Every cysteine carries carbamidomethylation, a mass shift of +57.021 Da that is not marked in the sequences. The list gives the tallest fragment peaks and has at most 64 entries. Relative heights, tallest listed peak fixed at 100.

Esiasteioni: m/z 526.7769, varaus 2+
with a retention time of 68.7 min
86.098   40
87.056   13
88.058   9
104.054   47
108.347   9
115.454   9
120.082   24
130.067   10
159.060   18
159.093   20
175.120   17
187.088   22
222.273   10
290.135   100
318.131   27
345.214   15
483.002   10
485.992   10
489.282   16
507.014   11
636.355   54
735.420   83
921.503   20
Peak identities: L/I immonium 86.098, N immonium 87.056, M immonium 104.054, F immonium 120.082, W immonium 159.093, y1 175.120, a2 290.135, b2 318.131, y4 489.282, y5 636.355, y6 735.420, y7 921.503
Hits:
1. MWVFSNLR, 0.99
Elemental formula: C49H73N13O11S
Monoisotopic mass: 1051.5273 Da
Mass error: +11.3 ppm
Matched intensity: 78%
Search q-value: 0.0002

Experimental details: The material is from Homo sapiens. Sample conditions: material: epidermal skin (pooled from donors); extract: ProteaseMAX surfactant; time: 16 h trypsin digestion; digestion temperature: 37 °C. Digestion: trypsin. Acquisition was done on Q Exactive.